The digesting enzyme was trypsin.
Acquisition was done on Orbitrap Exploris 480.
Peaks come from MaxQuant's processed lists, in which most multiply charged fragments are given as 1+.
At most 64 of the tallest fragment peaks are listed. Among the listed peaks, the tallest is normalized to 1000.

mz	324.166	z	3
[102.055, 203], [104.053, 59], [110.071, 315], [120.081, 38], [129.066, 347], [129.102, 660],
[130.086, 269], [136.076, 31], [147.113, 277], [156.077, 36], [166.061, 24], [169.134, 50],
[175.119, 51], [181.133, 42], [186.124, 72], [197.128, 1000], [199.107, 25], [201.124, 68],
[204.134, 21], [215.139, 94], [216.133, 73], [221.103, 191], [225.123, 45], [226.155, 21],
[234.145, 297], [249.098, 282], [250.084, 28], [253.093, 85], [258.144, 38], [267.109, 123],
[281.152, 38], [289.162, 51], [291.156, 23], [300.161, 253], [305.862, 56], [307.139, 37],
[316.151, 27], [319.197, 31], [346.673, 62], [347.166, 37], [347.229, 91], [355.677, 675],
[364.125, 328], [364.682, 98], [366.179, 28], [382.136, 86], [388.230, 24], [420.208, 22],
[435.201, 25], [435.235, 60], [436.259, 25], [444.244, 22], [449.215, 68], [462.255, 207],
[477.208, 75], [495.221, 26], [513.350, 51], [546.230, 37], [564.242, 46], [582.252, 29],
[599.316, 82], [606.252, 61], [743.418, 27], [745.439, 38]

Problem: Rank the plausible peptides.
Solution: EIEHN(deam)LSK - 0.99

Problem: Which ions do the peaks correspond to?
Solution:
mz,ion
102.055,a1
110.071,imm(H)
129.102,y1-H2O
130.086,y1-NH3
147.113,y1
215.139,a2
216.133,y2-H2O
225.123,b2-H2O
234.145,y2
281.152,y7³⁺
291.156,y5-H2O²⁺
300.161,y5²⁺
316.151,internal N(deam)LS
347.229,y3
355.677,y6-H2O²⁺
364.125,internal EHN(deam)-H2O
364.682,y6²⁺
366.179,internal HN(deam)L
382.136,internal EHN(deam)
444.244,y4-H2O
462.255,y4
495.221,internal IEHN(deam)
599.316,y5
606.252,b5-H2O